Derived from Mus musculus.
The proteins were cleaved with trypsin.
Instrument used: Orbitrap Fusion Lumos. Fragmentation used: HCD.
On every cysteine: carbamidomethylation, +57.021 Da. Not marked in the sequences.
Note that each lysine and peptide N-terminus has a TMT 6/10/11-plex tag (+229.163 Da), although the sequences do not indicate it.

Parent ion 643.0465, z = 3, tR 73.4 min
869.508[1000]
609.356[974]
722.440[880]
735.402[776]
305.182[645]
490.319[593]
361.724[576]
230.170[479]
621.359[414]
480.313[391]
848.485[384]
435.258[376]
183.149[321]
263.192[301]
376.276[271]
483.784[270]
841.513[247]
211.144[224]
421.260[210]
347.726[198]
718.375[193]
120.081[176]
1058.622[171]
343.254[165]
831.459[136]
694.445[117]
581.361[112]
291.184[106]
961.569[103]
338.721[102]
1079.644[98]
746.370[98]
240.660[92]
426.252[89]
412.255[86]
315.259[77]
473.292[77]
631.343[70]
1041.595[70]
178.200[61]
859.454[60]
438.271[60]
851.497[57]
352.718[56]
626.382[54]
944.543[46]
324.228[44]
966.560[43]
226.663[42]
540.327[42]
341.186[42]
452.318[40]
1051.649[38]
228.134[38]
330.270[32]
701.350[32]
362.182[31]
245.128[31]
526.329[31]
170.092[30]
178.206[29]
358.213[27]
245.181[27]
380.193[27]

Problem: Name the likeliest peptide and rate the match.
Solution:
- IHELFPLLNMNK 0.99

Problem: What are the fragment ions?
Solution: 120.081 imm. F, 183.149 internal PL-CO, 211.144 internal PL, 228.134 internal LN, 230.170 cleaved tag, 240.660 b2 2+, 245.128 internal FP, 305.182 b3 2+, 315.259 a1, 324.228 internal PLL, 343.254 b1, 352.718 b4-H2O 2+, 358.213 internal LFP, 361.724 b4 2+, 362.182 internal HEL-H2O, 376.276 y1, 380.193 internal HEL, 426.252 b5-H2O 2+, 435.258 b5 2+, 438.271 internal PLLN, 452.318 a2, 473.292 y2-NH3, 480.313 b2, 483.784 b6 2+, 490.319 y2, 540.327 b7 2+, 581.361 a3, 609.356 b3, 621.359 y3, 694.445 a4, 718.375 y4-NH3, 722.440 b4, 735.402 y4, 831.459 y5-NH3, 841.513 a5, 848.485 y5, 851.497 b5-H2O, 869.508 b5, 944.543 y6-NH3, 961.569 y6, 966.560 b6, 1041.595 y7-NH3, 1051.649 a7, 1058.622 y7, 1079.644 b7